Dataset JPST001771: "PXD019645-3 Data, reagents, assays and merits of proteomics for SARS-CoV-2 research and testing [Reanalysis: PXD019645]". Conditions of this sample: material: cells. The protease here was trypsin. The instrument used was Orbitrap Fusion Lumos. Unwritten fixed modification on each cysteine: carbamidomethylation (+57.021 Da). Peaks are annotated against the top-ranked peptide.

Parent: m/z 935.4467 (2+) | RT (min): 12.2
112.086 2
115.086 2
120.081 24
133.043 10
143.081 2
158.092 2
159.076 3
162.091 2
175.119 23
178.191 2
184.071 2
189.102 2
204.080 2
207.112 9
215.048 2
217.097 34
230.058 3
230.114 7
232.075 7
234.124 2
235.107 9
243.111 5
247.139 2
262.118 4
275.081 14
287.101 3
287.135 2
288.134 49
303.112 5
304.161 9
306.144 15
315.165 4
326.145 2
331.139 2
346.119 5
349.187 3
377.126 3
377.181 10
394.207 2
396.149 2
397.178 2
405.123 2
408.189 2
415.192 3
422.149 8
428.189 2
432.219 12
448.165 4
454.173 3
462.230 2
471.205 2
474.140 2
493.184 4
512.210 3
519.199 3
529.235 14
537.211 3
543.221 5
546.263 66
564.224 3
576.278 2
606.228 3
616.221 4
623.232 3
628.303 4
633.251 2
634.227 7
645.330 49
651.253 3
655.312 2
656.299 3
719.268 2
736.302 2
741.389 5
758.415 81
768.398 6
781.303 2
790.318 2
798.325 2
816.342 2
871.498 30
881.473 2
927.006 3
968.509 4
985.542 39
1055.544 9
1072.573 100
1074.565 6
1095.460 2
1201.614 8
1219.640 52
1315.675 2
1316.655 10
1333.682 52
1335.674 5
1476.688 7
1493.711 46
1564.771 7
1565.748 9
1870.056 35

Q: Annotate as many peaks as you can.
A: y1 +R at 175.119, y2 +E at 304.161, y3 +Q at 432.219, y4 +N at 546.263, y5 +V at 645.330, y6 +L at 758.415, y7 +I at 871.498, y8 +N at 985.542, y9 +S at 1072.573, y10 +F at 1219.640, y11 +N at 1333.682, y12 +C at 1493.711, b2 +FS at 235.107, b3 +A at 306.144, b4 +A at 377.181, b5 +C at 537.211, b6 +N at 651.253, b7 +F at 798.325, y1-NH3 at 158.092, y2-NH3 at 287.135, y3-NH3 at 415.192, y4-NH3 at 529.235, y5-NH3 at 628.303, y6-NH3 at 741.389, y8-NH3 at 968.509, y9-NH3 at 1055.544, y11-H2O at 1315.675, y11-NH3 at 1316.655, y12-NH3 at 1476.688, b2-H2O at 217.097, b3-H2O at 288.134, b5-H2O at 519.199, b6-NH3 at 634.227, b7-NH3 at 781.303, b10-NH3 at 1095.460, a2 at 207.112, a4 at 349.187, AA-CO internal at 115.086, AA internal at 143.081, SA internal at 159.076, AC-CO internal at 204.080, SAA internal at 230.114, AC internal at 232.075, NF-CO internal at 234.124, NF internal at 262.118, CN internal at 275.081, AAC internal at 303.112, SNI internal at 315.165, ACN internal at 346.119, CNF internal at 422.149, ACNF internal at 493.184, R-NH3 immonium at 112.086, F immonium at 120.081, C(cam) immonium at 133.043

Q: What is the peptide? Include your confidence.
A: FSAACNFSNILVNQER
Match probability: 99%

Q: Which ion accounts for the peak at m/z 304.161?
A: What appears at m/z 304.161 is y2, namely the last 2 residues (ER), charge 1+.

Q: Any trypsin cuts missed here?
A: No site was missed.

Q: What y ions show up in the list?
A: y1, y2, y3, y4, y5, y6, y7, y8, y9, y10, y11 and y12.

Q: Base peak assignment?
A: m/z 1072.573 represents y9, namely the last 9 residues (SNILVNQER), charge 1+.